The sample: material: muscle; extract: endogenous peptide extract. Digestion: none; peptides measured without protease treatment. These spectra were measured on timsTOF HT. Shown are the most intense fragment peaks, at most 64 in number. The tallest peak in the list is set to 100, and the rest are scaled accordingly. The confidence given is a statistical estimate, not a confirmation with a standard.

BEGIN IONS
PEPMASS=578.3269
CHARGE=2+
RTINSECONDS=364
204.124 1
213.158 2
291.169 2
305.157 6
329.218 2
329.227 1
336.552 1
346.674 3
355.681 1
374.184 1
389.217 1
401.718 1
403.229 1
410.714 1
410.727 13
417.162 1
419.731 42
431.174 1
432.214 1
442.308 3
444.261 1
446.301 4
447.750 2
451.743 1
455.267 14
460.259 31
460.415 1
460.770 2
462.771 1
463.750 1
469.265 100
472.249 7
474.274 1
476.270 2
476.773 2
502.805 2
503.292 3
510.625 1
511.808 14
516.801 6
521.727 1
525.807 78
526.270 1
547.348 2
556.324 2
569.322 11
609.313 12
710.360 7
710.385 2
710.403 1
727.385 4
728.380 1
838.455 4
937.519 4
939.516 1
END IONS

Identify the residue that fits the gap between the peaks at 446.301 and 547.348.
The gap equals 101.047 and corresponds to threonine (T), which has a residue mass of 101.048.

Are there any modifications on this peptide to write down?
No modifications to list.

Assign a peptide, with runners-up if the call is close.
SREVHTKVIS (confidence 98%)

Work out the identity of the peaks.
469.265 b8++; 525.807 b9++; 419.731 b7++; 460.259 b8-H2O++; 410.727 b7-H2O++; 609.313 b5; 569.322 prec-H2O++; 472.249 b4; 710.360 b6; 516.801 b9-H2O++; 305.157 b5++; 838.455 b7; 446.301 y4; 937.519 b8; 346.674 b6-H2O++; 329.218 TKV internal; 213.158 VI internal; 547.348 y5; 447.750 y8-H2O++; 355.681 b6++

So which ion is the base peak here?
m/z 469.265 = b8++; the first 8 residues (SREVHTKV), charge 2+.